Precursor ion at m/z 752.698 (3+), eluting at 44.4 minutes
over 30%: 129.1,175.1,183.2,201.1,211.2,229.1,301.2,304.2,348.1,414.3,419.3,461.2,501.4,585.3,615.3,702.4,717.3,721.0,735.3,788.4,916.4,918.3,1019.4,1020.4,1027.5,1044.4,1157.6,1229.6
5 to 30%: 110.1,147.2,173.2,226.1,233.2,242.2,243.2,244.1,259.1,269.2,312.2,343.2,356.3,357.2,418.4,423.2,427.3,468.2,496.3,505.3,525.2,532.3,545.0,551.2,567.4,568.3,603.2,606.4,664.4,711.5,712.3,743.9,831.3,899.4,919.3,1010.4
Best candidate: VENKNPGNSSPITSESNSID[-18.0106]GK
Assignment confidence: likely
Runners-up: none in contention
Precursor neutral mass: 2255.072 Da
Labelled peaks: 129.1 y_1-H2O, 147.2 y_1, 201.1 a_2, 229.1 b_2, 301.2 y_3, 343.2 b_3, 414.3 y_4, 427.3 b_8^2+, 501.4 y_5, 568.3 b_5-NH3, 585.3 b_5, 606.4 y_12-H2O^2+, 615.3 y_6, 664.4 b_6-H2O, 702.4 y_7 or y_14^2+, 788.4 y_16^2+, 831.3 y_8, 918.3 y_9, 919.3 y_9 13C, 1010.4 b_10-NH3, 1019.4 y_10, 1020.4 y_10 13C, 1027.5 b_10, 1229.6 y_12

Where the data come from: Species of origin: Salmonella phage SPN3US. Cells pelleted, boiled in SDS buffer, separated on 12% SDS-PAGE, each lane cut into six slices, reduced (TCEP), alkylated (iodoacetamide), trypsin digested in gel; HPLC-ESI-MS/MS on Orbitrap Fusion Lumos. Conditions of this sample: material: cells; medium: M9CA medium with glucose. Proteins were cut into peptides with trypsin. Spectrometer: Orbitrap Fusion Lumos. Fragments were measured at unit resolution, so match them within 0.5 m/z.